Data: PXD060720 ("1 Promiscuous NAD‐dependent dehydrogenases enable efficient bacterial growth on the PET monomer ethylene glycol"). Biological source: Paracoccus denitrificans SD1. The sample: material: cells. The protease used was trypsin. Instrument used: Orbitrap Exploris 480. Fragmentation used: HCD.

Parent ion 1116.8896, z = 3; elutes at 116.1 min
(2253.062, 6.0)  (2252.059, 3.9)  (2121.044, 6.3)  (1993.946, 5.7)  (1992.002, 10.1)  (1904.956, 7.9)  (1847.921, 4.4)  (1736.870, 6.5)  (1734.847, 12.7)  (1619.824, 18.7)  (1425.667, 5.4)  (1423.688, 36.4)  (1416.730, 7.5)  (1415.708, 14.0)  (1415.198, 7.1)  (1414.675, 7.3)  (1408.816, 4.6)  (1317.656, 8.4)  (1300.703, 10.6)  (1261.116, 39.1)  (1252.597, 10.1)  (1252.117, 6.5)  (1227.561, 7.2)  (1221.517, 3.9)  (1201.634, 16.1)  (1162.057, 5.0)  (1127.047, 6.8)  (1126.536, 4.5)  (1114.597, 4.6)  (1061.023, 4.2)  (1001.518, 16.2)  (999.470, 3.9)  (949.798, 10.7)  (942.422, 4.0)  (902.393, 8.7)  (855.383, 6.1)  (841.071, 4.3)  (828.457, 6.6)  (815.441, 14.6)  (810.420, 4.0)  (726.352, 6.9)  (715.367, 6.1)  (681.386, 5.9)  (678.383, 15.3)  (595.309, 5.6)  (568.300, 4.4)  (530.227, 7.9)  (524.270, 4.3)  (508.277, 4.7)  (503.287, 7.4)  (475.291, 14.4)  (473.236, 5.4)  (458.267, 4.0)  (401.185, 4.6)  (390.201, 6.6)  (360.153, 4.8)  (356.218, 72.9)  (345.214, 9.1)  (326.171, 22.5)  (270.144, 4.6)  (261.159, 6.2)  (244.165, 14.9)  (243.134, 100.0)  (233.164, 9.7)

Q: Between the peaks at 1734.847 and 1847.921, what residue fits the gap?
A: Difference 113.074, in line with leucine or isoleucine (L/I) (residue mass 113.084).

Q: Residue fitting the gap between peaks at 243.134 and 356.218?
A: Gap: 113.084 | Match: leucine or isoleucine (L/I) | Residue mass: 113.084

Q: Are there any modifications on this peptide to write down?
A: No modifications to list.

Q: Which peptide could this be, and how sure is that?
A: LELFPDLPTAMESGLDGFDVSIWHGIYTPK
How sure: firm, 99%
Could also be: none

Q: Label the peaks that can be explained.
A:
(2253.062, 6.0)[y20 iso1]  (2252.059, 3.9)[y20]  (2121.044, 6.3)[y19]  (1993.946, 5.7)[?]  (1992.002, 10.1)[y18]  (1904.956, 7.9)[y17]  (1847.921, 4.4)[y16]  (1736.870, 6.5)[?]  (1734.847, 12.7)[y15]  (1619.824, 18.7)[y14]  (1425.667, 5.4)[?]  (1423.688, 36.4)[y26 2+]  (1416.730, 7.5)[?]  (1415.708, 14.0)[?]  (1415.198, 7.1)[?]  (1414.675, 7.3)[y26-H2O 2+]  (1408.816, 4.6)[?]  (1317.656, 8.4)[y24 2+]  (1300.703, 10.6)[y11]  (1261.116, 39.1)[y23 2+]  (1252.597, 10.1)[y23-NH3 2+]  (1252.117, 6.5)[?]  (1227.561, 7.2)[?]  (1221.517, 3.9)[?]  (1201.634, 16.1)[y10]  (1162.057, 5.0)[y21 2+]  (1127.047, 6.8)[y20 2+ iso1]  (1126.536, 4.5)[y20 2+]  (1114.597, 4.6)[y9]  (1061.023, 4.2)[y19 2+]  (1001.518, 16.2)[y8]  (999.470, 3.9)[?]  (949.798, 10.7)[?]  (942.422, 4.0)[?]  (902.393, 8.7)[?]  (855.383, 6.1)[?]  (841.071, 4.3)[?]  (828.457, 6.6)[b7]  (815.441, 14.6)[y7]  (810.420, 4.0)[y14 2+]  (726.352, 6.9)[?]  (715.367, 6.1)[b6]  (681.386, 5.9)[?]  (678.383, 15.3)[y6]  (595.309, 5.6)[int. PDLPTA]  (568.300, 4.4)[?]  (530.227, 7.9)[int. PTAME]  (524.270, 4.3)[int. PDLPT]  (508.277, 4.7)[y4]  (503.287, 7.4)[b4]  (475.291, 14.4)[a4]  (473.236, 5.4)[int. LFPD]  (458.267, 4.0)[?]  (401.185, 4.6)[int. PTAM]  (390.201, 6.6)[int. ELF]  (360.153, 4.8)[int. FPD]  (356.218, 72.9)[b3]  (345.214, 9.1)[y3]  (326.171, 22.5)[int. PDL]  (270.144, 4.6)[int. PTA]  (261.159, 6.2)[int. LF]  (244.165, 14.9)[y2]  (243.134, 100.0)[b2]  (233.164, 9.7)[int. LF-CO]

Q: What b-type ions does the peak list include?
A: b2, b3, b4, b6 and b7.